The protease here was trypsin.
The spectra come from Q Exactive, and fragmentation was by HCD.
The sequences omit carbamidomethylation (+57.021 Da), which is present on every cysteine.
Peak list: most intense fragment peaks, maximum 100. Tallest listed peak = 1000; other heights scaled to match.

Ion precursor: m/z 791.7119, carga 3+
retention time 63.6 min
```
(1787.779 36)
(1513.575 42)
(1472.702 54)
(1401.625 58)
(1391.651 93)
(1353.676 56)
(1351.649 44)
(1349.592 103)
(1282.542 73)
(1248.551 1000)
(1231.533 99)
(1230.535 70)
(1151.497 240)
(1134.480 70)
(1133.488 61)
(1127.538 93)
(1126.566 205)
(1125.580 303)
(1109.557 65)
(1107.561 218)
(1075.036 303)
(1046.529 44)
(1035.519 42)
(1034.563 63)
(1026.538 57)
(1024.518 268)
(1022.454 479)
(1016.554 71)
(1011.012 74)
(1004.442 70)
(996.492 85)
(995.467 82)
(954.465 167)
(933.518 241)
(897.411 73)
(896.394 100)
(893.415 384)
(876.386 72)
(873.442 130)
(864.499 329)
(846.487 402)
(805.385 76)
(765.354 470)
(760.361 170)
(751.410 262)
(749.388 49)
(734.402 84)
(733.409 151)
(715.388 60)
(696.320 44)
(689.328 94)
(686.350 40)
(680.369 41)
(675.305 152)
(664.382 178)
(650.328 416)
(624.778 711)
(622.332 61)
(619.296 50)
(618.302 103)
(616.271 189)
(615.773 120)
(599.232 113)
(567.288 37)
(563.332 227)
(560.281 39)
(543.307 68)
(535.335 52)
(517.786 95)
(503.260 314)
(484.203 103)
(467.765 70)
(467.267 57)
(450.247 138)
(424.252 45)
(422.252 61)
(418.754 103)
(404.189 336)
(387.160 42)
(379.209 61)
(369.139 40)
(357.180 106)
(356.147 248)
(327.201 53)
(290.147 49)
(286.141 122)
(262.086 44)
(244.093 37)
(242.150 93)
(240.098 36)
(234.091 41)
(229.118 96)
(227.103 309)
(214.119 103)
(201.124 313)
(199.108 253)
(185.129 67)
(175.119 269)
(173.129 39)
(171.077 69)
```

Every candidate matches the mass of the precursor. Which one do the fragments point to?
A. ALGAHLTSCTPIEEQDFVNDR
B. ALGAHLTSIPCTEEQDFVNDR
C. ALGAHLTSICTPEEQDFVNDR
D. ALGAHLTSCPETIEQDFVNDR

Result: C, ALGAHLTSICTPEEQDFVNDR.

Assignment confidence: 0.99
Identified fragments: 173.129: int SI-CO, 175.119: y1, 185.129: b2, 199.108: int TP, 201.124: int SI, 214.119: int VN, 227.103: int PE, 234.091: int CT-CO, 242.150: b3, 244.093: int QD, 262.086: int CT, 290.147: y2, 356.147: int PEE, 379.209: int LGAH, 387.160: y3-NH3, 404.189: y3, 422.252: a5, 450.247: b5, 484.203: int PEEQ, 503.260: y4, 535.335: a6, 563.332: b6, 599.232: int PEEQD, 615.773: y10-H2O^2, 616.271: y10-NH3^2, 624.778: y10^2, 650.328: y5, 664.382: b7, 675.305: y11^2, 733.409: b8-H2O, 751.410: b8, 765.354: y6, 846.487: b9-H2O, 864.499: b9, 876.386: y7-NH3, 893.415: y7, 1004.442: y8-H2O, 1022.454: y8, 1024.518: b10, 1107.561: b11-H2O, 1125.580: b11, 1133.488: y9-H2O, 1134.480: y9-NH3, 1151.497: y9, 1230.535: y10-H2O, 1231.533: y10-NH3, 1248.551: y10, 1349.592: y11